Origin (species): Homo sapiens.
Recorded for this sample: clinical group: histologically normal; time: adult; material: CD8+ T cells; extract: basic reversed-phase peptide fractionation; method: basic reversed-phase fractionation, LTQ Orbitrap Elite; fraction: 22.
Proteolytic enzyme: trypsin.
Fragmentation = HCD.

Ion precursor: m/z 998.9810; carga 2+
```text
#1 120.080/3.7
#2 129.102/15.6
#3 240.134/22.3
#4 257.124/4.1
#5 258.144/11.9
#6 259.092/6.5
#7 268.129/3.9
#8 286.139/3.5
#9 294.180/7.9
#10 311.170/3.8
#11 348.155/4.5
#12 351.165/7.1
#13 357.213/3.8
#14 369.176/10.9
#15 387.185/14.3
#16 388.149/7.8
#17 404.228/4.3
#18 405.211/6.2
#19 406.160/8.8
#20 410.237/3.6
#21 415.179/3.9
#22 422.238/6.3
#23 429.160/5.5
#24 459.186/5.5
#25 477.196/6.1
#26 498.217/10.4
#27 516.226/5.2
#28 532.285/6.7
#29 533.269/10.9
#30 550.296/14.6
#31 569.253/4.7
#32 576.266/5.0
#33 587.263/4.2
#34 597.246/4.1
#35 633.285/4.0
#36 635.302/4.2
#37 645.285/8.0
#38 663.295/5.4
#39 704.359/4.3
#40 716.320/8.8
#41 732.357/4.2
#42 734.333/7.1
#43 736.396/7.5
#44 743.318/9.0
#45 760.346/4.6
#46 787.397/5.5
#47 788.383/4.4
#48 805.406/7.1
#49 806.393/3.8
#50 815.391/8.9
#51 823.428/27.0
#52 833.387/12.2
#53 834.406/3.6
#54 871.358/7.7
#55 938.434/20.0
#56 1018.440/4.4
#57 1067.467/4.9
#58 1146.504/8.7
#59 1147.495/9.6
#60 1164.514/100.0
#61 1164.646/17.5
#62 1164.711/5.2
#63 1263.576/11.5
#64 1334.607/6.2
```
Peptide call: EKEEFAVPEN[Deamidated]SSVQQFK
P(correct): 98%
Close rivals: none found
Modifications: deamidation on N10; Elemental formula: C88H133N21O32; Calculated mass: 1995.9426 Da; Mass error: +2.5 ppm; Matched intensity: 45%; Backbone bonds with an ion: 10 of 16; Precursor neutral mass: 1995.947 Da
Assignments: y2 +FK = 294.180, y3 +Q = 422.238, y4 +Q = 550.296, y6 +SV = 736.396, y7 +S = 823.428, b2 +EK = 258.144, b3 +E = 387.185, b4 +E = 516.226, b5 +F = 663.295, b6 +A = 734.333, y1-H2O = 129.102, y3-H2O = 404.228, y3-NH3 = 405.211, y4-H2O = 532.285, y4-NH3 = 533.269, y13-H2O^2 = 732.357, b2-H2O = 240.134, b3-H2O = 369.176, b4-H2O = 498.217, b5-H2O = 645.285, b6-H2O = 716.320, b7-H2O = 815.391, a5 = 635.302, int(EFA) = 348.155, int(EEF-H2O) = 388.149, int(EEF) = 406.160, int(PEN[Deamidated]S) = 429.160, int(EEFA) = 477.196, imm F = 120.080